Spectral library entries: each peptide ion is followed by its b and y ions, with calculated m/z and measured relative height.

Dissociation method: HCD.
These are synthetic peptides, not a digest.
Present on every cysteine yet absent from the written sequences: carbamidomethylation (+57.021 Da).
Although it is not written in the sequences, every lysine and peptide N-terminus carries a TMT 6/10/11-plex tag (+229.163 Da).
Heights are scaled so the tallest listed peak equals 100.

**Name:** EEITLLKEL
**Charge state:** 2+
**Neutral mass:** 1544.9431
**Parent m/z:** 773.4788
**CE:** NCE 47
| Product m/z | I(rel) % | annotation |
| :--- | :--- | :--- |
| 359.213 | 53 | b1 |
| 488.255 | 100 | b2 |
| 601.339 | 41 | b3 |
| 618.402 | 20 | y3 |
| 643.410 | 2 | b7++ |
| 702.387 | 59 | b4 |
| 731.486 | 11 | y4 |
| 815.471 | 22 | b5 |
| 844.570 | 4 | y5 |
| 928.555 | 8 | b6 |
| 945.618 | 7 | y6 |
| 1058.702 | 1 | y7 |
//

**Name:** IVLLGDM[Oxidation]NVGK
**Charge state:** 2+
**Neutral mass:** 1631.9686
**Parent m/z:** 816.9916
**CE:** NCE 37
| Product m/z | I(rel) % | annotation |
| :--- | :--- | :--- |
| 343.254 | 97 | b1 |
| 376.276 | 23 | y1 |
| 433.297 | 58 | y2 |
| 442.323 | 100 | b2 |
| 532.366 | 17 | y3 |
| 555.407 | 95 | b3 |
| 646.409 | 20 | y4 |
| 668.491 | 45 | b4 |
| 725.512 | 12 | b5 |
| 793.444 | 6 | y5 |
| 840.539 | 40 | b6 |
| 908.471 | 2 | y6 |
| 965.492 | 9 | y7 |
| 987.575 | 2 | b7 |
| 1078.576 | 6 | y8 |
| 1101.618 | 4 | b8 |
| 1191.661 | 5 | y9 |
| 1200.686 | 4 | b9 |
| 1257.707 | 1 | b10 |
| 1290.729 | 4 | y10 |
//

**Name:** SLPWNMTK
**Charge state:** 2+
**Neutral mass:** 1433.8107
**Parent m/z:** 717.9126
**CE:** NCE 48
| Product m/z | I(rel) % | annotation |
| :--- | :--- | :--- |
| 317.202 | 100 | b1 |
| 376.276 | 21 | y1 |
| 430.286 | 30 | b2 |
| 477.323 | 14 | y2 |
| 527.339 | 2 | b3 |
| 608.364 | 9 | y3 |
| 713.418 | 2 | b4 |
| 722.407 | 9 | y4 |
| 827.461 | 4 | b5 |
| 908.486 | 3 | y5 |
| 1005.539 | 4 | y6 |
//

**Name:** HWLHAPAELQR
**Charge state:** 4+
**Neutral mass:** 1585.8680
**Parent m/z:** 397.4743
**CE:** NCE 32
| Product m/z | I(rel) % | annotation |
| :--- | :--- | :--- |
| 175.119 | 24 | y1 |
| 184.118 | 3 | b1++ |
| 208.634 | 3 | y3++ |
| 268.489 | 4 | b4+++ |
| 277.158 | 4 | b2++ |
| 292.168 | 2 | b5+++ |
| 303.178 | 42 | y2 |
| 324.519 | 2 | b6+++ |
| 333.700 | 4 | b3++ |
| 348.198 | 5 | b7+++ |
| 357.201 | 5 | y6++ |
| 367.229 | 17 | b1 |
| 402.229 | 100 | b4++ |
| 416.262 | 44 | y3 |
| 437.748 | 71 | b5++ |
| 486.274 | 9 | b6++ |
| 521.793 | 15 | b7++ |
| 545.304 | 22 | y4 |
| 553.308 | 21 | b2 |
| 586.314 | 4 | b8++ |
| 616.341 | 13 | y5 |
| 666.393 | 45 | b3 |
| 713.394 | 4 | y6 |
| 803.451 | 6 | b4 |
| 874.489 | 5 | b5 |
//

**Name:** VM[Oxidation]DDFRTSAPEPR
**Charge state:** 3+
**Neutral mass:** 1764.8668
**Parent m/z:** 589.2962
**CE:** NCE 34
| Product m/z | I(rel) % | annotation |
| :--- | :--- | :--- |
| 175.119 | 9 | y1 |
| 249.637 | 1 | y4++ |
| 272.172 | 98 | y2 |
| 329.239 | 5 | b1 |
| 498.267 | 5 | y4 |
| 505.252 | 1 | b6++ |
| 530.780 | 100 | y9++ |
| 569.304 | 2 | y5 |
| 588.294 | 9 | y10++ |
| 591.301 | 3 | b3 |
| 634.811 | 2 | b9++ |
| 656.336 | 3 | y6 |
| 706.328 | 15 | b4 |
| 747.858 | 15 | b11++ |
| 757.384 | 5 | y7 |
//

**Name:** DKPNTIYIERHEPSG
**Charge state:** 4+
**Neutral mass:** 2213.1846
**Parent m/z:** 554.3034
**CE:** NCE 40
| Product m/z | I(rel) % | annotation |
| :--- | :--- | :--- |
| 163.071 | 9 | y2 |
| 260.124 | 35 | y3 |
| 345.197 | 18 | b1 |
| 351.731 | 50 | b2++ |
| 400.258 | 3 | b3++ |
| 406.188 | 4 | y7++ |
| 457.279 | 71 | b4++ |
| 507.803 | 100 | b5++ |
| 526.226 | 3 | y5 |
| 563.663 | 34 | b10+++ |
| 564.345 | 45 | b6++ |
| 609.349 | 17 | b11+++ |
| 645.877 | 27 | b7++ |
| 652.363 | 23 | b12+++ |
| 682.327 | 8 | y6 |
| 702.419 | 7 | b8++ |
| 766.940 | 9 | b9++ |
| 811.369 | 16 | y7 |
| 844.990 | 6 | b10++ |
| 913.520 | 2 | b11++ |
| 924.453 | 15 | y8 |
| 1087.517 | 18 | y9 |
//

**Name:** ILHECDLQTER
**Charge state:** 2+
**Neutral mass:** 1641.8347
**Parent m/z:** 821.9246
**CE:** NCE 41
| Product m/z | I(rel) % | annotation |
| :--- | :--- | :--- |
| 175.119 | 48 | y1 |
| 304.162 | 8 | y2 |
| 343.254 | 75 | b1 |
| 405.209 | 9 | y3 |
| 441.739 | 8 | b5++ |
| 456.338 | 58 | b2 |
| 499.252 | 53 | b6++ |
| 533.268 | 9 | y4 |
| 555.794 | 6 | b7++ |
| 593.397 | 27 | b3 |
| 646.352 | 100 | y5 |
| 722.440 | 18 | b4 |
| 761.379 | 13 | y6 |
| 882.471 | 4 | b5 |
| 921.409 | 35 | y7 |
| 997.497 | 38 | b6 |
| 1050.452 | 35 | y8 |
| 1110.582 | 4 | b7 |
| 1187.511 | 32 | y9 |
| 1238.640 | 6 | b8 |
| 1300.595 | 33 | y10 |
//

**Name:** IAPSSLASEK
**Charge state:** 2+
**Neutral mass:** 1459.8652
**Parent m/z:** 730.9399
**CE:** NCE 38
| Product m/z | I(rel) % | annotation |
| :--- | :--- | :--- |
| 343.254 | 100 | b1 |
| 376.276 | 39 | y1 |
| 414.291 | 91 | b2 |
| 505.318 | 13 | y2 |
| 511.344 | 2 | b3 |
| 524.298 | 4 | y8++ |
| 592.350 | 37 | y3 |
| 598.376 | 6 | b4 |
| 663.387 | 31 | y4 |
| 685.408 | 16 | b5 |
| 776.472 | 9 | y5 |
| 798.492 | 11 | b6 |
| 863.504 | 13 | y6 |
| 869.529 | 10 | b7 |
| 950.536 | 11 | y7 |
| 956.561 | 5 | b8 |
| 1047.588 | 69 | y8 |
| 1085.604 | 7 | b9 |
| 1118.625 | 41 | y9 |
//